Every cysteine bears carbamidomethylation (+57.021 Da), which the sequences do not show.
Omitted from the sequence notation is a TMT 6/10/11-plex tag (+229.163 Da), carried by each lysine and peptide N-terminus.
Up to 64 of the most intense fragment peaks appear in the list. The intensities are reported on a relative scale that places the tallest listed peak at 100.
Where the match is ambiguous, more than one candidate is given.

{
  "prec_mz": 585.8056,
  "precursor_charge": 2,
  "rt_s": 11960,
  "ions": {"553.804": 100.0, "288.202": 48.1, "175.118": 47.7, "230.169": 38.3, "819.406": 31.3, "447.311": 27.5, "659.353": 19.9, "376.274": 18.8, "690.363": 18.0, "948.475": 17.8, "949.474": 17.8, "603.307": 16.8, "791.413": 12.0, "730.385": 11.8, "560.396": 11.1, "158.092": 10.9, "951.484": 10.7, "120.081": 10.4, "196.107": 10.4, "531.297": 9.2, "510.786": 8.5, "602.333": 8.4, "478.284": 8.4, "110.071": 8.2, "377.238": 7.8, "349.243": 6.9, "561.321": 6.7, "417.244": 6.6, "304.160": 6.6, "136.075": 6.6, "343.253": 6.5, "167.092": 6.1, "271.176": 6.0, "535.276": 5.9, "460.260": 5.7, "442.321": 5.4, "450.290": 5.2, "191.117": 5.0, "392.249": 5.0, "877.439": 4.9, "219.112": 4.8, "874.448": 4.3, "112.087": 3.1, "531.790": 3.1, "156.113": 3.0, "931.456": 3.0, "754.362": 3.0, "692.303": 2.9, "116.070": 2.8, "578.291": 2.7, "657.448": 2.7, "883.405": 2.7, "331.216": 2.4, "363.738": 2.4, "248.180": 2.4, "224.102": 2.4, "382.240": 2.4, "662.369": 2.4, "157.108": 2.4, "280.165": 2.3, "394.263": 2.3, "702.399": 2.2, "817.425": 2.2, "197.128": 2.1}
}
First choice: FTM[+15.9949]EEIR, probability 98%
Modifications: oxidation on M3
Calculated mass: 1169.5954 Da
Precursor mass error: +1.1 ppm
Intensity explained: 53%
Cleavages seen: 5 of 6
Protein's organism: Chlamydomonas reinhardtii
Measured neutral mass: 1169.597 Da
Residues the ladder does not order: M3-E4
Annotation: imm. R-NH3 (112.09), imm. F (120.08), y1-H2O (157.11), y1-NH3 (158.09), y1 (175.12), whole tag (230.17), y2-NH3 (271.18), y2 (288.20), a1 (349.24), b1 (377.24), y3 (417.24), a2 (450.29), b2 (478.28), parent-CH4SO++ (553.80), b3-CH4SO (561.32), b4-CH4SO (690.36), b4 (754.36), b5-CH4SO (819.41), b5 (883.41)

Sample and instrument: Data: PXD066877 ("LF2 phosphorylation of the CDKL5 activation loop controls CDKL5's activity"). The sample was obtained from Chlamydomonas reinhardtii. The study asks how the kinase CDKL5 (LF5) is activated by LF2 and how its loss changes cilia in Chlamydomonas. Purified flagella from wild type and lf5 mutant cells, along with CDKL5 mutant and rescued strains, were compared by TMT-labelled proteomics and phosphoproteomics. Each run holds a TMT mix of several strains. The sample: method: TMT 6-plex, Q Exactive Plus. Cleaved with trypsin. Which fragmentation method? HCD.